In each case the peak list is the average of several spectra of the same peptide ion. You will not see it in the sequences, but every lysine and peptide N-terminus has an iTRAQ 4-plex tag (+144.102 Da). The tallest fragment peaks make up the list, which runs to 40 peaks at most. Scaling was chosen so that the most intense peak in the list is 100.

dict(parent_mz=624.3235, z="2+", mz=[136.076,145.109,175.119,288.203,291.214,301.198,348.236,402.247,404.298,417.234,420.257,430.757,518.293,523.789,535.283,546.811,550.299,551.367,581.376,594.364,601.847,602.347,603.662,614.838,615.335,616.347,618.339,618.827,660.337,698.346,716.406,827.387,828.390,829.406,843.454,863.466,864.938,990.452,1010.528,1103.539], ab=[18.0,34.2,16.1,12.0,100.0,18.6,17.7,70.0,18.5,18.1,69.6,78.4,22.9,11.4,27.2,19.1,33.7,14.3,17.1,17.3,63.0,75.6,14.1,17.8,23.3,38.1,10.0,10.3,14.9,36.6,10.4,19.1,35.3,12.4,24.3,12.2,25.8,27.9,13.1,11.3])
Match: LYEYDEK - 99%
Formula: C52[13C]6H86N10[15N]2O18
Residues the ladder does not order: none
Ion assignments:
- 291.21: y1
- 402.25: y2-H2O
- 420.26: y2
- 698.35: y4
- 828.39: b5
- 145.11: cleaved tag
- 550.30: b3
- 990.45: y6
- 535.28: y3
- 827.39: y5
- 136.08: imm. Y
- 829.41: b5 isotope

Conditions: Sample: Plasmodium falciparum. Peptide fragmentation: HCD.